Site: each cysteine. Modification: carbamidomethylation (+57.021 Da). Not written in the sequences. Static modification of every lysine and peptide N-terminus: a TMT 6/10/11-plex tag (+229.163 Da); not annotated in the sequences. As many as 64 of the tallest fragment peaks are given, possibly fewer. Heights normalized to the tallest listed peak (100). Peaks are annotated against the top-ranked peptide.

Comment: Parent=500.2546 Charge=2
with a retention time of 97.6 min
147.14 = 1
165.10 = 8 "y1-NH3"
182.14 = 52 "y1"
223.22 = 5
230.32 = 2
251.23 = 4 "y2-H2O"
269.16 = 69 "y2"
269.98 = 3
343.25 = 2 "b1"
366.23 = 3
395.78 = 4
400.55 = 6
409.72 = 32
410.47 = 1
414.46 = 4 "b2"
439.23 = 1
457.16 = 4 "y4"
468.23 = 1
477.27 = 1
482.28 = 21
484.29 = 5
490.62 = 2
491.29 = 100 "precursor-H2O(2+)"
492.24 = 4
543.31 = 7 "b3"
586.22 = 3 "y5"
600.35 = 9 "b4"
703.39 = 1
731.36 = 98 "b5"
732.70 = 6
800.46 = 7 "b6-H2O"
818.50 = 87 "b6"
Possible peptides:
* LAEGMSY, probability 99%
Formula: C41[13C]4H71N8[15N]O14S; Monoisotopic mass: 998.4946 Da; Bond coverage: 6 of 6; Protein match: 40S ribosomal protein S27 (PAPYR_833, A0ABQ8UUK6); Position in protein: 77-83; Protein's organism: Paratrimastix pyriformis; Neutral mass: 998.495 Da; Residues whose order the peaks leave open: none

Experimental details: Source organism: Paratrimastix pyriformis. Sample conditions: material: cells; tmt channels: differential centrifugation subcellular fractions (LOPIT). Digestion protease: trypsin. MS/MS on Orbitrap Fusion, fragmentation by CID. Fragments were measured at unit resolution, so match them within 0.5 m/z.